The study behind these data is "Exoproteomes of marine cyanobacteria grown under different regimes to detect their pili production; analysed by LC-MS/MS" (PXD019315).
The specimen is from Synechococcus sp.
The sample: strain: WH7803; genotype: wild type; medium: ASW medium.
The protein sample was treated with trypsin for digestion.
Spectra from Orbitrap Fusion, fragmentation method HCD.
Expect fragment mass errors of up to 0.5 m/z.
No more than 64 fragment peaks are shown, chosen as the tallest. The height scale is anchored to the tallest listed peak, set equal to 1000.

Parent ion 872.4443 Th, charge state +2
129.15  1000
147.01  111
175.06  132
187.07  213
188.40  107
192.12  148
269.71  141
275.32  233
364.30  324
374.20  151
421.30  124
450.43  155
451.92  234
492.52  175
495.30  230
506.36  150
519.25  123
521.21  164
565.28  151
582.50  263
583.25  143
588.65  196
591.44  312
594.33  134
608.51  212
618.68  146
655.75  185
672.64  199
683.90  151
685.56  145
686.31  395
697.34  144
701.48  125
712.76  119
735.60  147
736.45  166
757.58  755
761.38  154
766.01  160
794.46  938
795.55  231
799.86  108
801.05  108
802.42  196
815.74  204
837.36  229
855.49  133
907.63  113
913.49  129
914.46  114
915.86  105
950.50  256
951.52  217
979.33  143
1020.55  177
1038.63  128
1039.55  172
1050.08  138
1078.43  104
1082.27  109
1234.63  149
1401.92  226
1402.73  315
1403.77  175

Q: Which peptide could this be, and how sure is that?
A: DVKPEHMIPDAHVAGK 99%

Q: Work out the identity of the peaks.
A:
- y1-H2O, 129.15
- y8, 794.46
- b12(2+), 686.31
- y6, 582.50
- b8, 950.50
- y3, 275.32
- y8+i, 795.55
- b7, 837.36
- y13, 1401.92
- a2 or y2-NH3, 187.07
- y11(2+), 588.65
- y10-H2O, 1020.55
- y4, 374.20
- b13(2+), 735.60
- y7, 697.34
- y10, 1038.63
- y13(2+), 701.48
- y9, 907.63
- y1, 147.01

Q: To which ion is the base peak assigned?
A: m/z 129.15 represents y1-H2O, namely the last residue (K), charge 1+ after loss of water.

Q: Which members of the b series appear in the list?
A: b7, b8, b12 and b13.